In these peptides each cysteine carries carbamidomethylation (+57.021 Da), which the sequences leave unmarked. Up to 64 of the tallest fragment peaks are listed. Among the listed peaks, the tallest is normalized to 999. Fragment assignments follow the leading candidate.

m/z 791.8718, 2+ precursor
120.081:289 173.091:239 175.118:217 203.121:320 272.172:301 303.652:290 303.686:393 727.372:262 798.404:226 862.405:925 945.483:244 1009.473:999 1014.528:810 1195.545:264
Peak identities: y1+ +R = 175.118; y2+ +P = 272.172; y8+ = 862.405; y9+ +F = 1009.473; y10+ +W = 1195.545; b2+ +AT = 173.091; y7-CH4SO+ = 727.372; y8-CH4SO+ = 798.404; imm. F = 120.081
Candidate sequences:
1. ATSQWFAGM[Oxidation]DVTPR	strong
PTMs: oxidation on M9
Formula: C69H103N19O22S
Calculated monoisotopic mass: 1581.7246 Da
Precursor mass error: +2.8 ppm
Share of listed intensity explained: 64%
Source protein: Isoleucine--tRNA ligase (ileS, A0AAQ0FG42)
Residues: 430-443
Observed mass: 1581.729 Da
Residues the ladder does not order: A1-T2, S3-Q4, A7-T12

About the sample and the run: The analysed material came from Burkholderia sp. H5.7(2011). Sample details: strain: SRS-46; genome: SAMN08567954; material: cells; treatment: uranyl nitrate; dose: 1000 µM uranium; time: 1 day; medium: 4 M medium with 0.04% yeast extract. Proteolysis was carried out with trypsin. Spectrometer: Q Exactive.